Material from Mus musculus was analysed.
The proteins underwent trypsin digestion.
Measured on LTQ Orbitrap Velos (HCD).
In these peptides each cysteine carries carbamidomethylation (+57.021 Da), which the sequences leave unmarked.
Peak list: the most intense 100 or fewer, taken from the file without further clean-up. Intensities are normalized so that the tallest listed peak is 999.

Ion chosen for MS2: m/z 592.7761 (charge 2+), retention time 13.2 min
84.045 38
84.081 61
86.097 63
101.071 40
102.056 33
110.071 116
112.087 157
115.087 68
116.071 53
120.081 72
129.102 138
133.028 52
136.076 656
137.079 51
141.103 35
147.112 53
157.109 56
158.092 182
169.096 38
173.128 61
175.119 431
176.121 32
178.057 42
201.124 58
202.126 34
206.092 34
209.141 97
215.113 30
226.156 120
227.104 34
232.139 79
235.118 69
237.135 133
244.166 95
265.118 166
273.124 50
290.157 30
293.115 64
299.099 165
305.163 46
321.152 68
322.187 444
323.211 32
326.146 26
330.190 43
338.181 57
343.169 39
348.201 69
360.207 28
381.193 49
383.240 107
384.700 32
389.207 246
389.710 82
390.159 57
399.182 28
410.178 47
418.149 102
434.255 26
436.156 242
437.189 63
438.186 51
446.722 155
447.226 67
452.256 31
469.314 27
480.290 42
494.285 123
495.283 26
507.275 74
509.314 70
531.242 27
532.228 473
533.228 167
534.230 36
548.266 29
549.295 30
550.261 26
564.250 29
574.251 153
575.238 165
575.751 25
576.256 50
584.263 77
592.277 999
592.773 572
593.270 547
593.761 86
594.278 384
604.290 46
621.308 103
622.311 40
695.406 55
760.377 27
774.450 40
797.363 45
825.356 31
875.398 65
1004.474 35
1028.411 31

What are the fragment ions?
175.119 [y1 +R], 232.139 [y2 +G], 507.275 [y4 +FQ], 621.308 [y5 +N], 389.207 [y6++ +R], 446.722 [y7++ +D], 293.115 [b2 +YE], 564.250 [b4 +DR], 825.356 [b6 +NF], 157.109 [y1-H2O], 158.092 [y1-NH3], 215.113 [y2-NH3], 343.169 [y3-NH3], 604.290 [y5-NH3], 760.377 [y6-NH3], 875.398 [y7-NH3], 1004.474 [y8-NH3], 265.118 [a2], 584.263 [prec-NH3++], 592.773 [prec++], 84.045 [Imm-E-H2O], 101.071 [Imm-Q], 102.056 [Imm-E], 112.087 [Imm-R-NH3], 120.081 [Imm-F], 136.076 [Imm-Y], 137.079 [Imm-Y M+1], 176.121 [y1 M+1], 389.710 [y6++ M+1], 447.226 [y7++ M+1], 593.270 [prec++ M+1], 622.311 [y5 M+1]

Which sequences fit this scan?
{"YEDRNFQGR": 0.99}

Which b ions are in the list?
b2, b4 and b6.

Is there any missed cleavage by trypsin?
1, after R4.

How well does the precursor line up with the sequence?
The mass error is +0.5 ppm, as the calculated m/z is 592.7758.

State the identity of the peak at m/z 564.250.
The ion at m/z 564.250 is b4, corresponding to the first 4 residues (YEDR), charge 1+.